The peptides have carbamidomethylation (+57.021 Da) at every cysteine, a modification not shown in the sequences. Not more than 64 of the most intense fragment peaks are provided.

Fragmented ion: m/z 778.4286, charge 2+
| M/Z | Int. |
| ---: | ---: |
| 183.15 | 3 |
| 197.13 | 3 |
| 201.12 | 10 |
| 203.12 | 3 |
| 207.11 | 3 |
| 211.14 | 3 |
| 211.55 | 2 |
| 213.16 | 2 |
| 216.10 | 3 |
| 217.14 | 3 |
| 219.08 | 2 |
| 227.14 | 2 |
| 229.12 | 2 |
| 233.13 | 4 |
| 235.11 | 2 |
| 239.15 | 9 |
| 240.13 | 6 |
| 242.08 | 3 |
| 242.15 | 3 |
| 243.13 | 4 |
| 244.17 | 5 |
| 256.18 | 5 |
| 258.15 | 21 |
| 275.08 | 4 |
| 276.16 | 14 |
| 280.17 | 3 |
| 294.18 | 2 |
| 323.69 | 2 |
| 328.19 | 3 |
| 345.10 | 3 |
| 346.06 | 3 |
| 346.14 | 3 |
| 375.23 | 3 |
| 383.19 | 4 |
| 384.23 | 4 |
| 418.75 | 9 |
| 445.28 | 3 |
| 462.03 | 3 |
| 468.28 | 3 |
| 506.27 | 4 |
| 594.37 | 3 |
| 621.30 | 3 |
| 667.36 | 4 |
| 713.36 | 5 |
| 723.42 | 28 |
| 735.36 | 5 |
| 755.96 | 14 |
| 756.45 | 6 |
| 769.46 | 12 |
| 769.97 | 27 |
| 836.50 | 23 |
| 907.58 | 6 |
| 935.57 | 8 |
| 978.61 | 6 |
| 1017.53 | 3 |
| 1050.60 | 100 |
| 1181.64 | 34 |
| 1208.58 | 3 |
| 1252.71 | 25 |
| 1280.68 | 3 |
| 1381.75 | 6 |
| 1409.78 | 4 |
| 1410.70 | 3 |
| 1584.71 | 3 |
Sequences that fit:
- VRQPLELVDMVEK	firm, 99%
PTMs: none
Chemical formula: C68H118N18O21S
Monoisotopic mass: 1554.8440 Da
Matched intensity: 60%
Backbone bonds with an ion: 9 of 12
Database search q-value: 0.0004
Measured neutral mass: 1554.843 Da
Specificity: one end was not made by the enzyme
Interpreted peaks:
ion	m/z
y2+	276.16
y3+	375.23
y4+	506.27
y5+	621.30
b2+	256.18
b3+	384.23
b5+	594.37
b6+	723.42
b7+	836.50
b7++	418.75
b8+	935.57
b9+	1050.60
b10+	1181.64
y2-H2O+	258.15
b2-NH3+	239.15
a8+	907.58
int PL-CO	183.15
int VE-CO	201.12
int PL	211.14
int LV	213.16
int VE	229.12
int LE	243.13
int LVD	328.19
int VDM	346.14

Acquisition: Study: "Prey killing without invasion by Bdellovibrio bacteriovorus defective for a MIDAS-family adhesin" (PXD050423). The sample: organism: Escherichia coli prey with Bdellovibrio bacteriovorus predator; strain: B. bacteriovorus HD100 Δbd0875 on E. coli S17-1; material: empty bdelloplasts enriched by Percoll gradient; genotype: predator deletion of bd0875 (MIDAS adhesin). The peptides result from digestion with trypsin. The spectra come from Q Exactive, and fragmentation was by HCD.